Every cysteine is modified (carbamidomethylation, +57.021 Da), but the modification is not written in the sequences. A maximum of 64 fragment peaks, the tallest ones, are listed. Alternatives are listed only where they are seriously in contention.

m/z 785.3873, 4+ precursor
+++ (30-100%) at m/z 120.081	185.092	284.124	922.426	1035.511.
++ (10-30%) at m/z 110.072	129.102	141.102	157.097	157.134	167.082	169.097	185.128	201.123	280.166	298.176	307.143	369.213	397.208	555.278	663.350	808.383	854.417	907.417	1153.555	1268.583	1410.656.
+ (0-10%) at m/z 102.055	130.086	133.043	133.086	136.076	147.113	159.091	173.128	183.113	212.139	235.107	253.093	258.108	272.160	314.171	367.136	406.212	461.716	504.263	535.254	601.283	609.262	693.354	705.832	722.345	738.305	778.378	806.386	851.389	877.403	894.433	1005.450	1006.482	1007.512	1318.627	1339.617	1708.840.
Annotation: 102.055 Imm-E | 110.072 Imm-H | 120.081 Imm-F | 129.102 y1-H2O | 130.086 y1-NH3 | 133.043 Imm-C(cam) | 141.102 int(PA-CO) | 147.113 y1 | 157.097 int(PS-CO) | 157.134 a2 | 167.082 int(PS-H2O) | 169.097 int(PA) | 173.128 int(SI-CO) | 183.113 int(SI-H2O) | 185.092 int(PS) | 185.128 b2 | 201.123 int(SI) | 253.093 int(HD) | 258.108 int(AAD) | 272.160 int(SIA) | 280.166 int(LPS-H2O) | 284.124 int(PAD) | 298.176 int(LPS) | 307.143 y2 | 314.171 b3 | 367.136 int(HDN) | 369.213 int(PSIA) | 397.208 int(IPAD) | 406.212 y3 | 461.716 b8^2 | 535.254 y4 | 555.278 int(PSIAAD) | 663.350 y5 | 693.354 b6 | 705.832 y12^2 | 778.378 y6 | 808.383 b7 | 854.417 y15^2 | 894.433 a8 | 907.417 y7 | 922.426 b8 | 1006.482 y8 | 1007.512 a9 | 1035.511 b9 | 1153.555 y9 | 1268.583 y10 | 1318.627 b12 | 1339.617 y11 | 1410.656 y12
Putative peptide: LAEIEHDNIPADLPSIAADFVEDKEVCK
Certainty: 99%
Other possibilities: none
Theoretical neutral mass: 3137.5227 Da
Cleavages seen: 20 of 27
Species: Rattus norvegicus
Precursor neutral mass: 3137.520 Da

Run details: The sample was taken from Rattus norvegicus. The protease here was trypsin.